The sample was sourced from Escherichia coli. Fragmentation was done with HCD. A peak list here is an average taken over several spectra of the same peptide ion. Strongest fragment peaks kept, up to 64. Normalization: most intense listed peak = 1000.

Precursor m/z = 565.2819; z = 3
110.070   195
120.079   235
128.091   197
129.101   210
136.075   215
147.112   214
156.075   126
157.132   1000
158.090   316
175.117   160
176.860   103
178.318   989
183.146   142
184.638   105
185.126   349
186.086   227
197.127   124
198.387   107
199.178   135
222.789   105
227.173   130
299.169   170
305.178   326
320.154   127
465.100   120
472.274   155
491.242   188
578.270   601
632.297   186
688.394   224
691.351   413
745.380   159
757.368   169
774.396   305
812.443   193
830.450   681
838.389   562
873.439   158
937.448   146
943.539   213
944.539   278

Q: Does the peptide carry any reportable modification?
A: Yes. Mods: oxidation on M10.

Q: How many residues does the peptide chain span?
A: Residues: 17.

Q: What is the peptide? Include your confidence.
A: AILDGTDAVM[Oxidation]LSGESAK 99%

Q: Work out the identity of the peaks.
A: {"y1": 147.112, "y3": 305.178, "y5": 491.242, "y6": 578.270, "y7": 691.351, "y8": 838.389, "y9": 937.448, "b2": 185.126, "b8": 757.368, "y1-H2O": 129.101, "y8-CH4SO": 774.396, "y13-H2O²⁺": 632.297, "a2": 157.132}

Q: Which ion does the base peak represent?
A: m/z: 157.132 | Ion: a2 | Description: the first 2 residues (AI), charge 1+, minus CO

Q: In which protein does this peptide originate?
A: Pyruvate kinase I (pykF, P0AD61), residues 301 to 317.

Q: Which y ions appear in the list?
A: y1, y3, y5, y6, y7, y8 and y9.

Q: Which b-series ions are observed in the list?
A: b2 and b8.